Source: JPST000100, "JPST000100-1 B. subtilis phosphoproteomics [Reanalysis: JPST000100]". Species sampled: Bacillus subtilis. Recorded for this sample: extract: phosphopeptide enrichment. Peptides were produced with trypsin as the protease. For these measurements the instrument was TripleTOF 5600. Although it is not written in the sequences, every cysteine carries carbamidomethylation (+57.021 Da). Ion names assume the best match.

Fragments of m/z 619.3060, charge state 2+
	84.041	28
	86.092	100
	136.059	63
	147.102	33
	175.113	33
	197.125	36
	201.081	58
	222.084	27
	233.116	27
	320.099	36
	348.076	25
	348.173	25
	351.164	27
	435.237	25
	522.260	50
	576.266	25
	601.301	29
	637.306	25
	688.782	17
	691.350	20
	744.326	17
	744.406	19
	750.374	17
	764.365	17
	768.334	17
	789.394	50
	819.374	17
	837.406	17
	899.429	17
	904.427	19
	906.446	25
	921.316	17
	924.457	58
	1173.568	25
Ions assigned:
mz,ion
435.237,y3 +PYR
522.260,y4 +S
637.306,y5 +D
750.374,y6 +I
837.406,y7 +S
924.457,y8 +S
906.446,y8-H2O
Best match: EAISSIDSPYR
Confidence: 99%
Mods: none
Elemental formula: C53H84N14O20
Intensity explained: 21%
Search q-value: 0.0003
Organism: Bacillus subtilis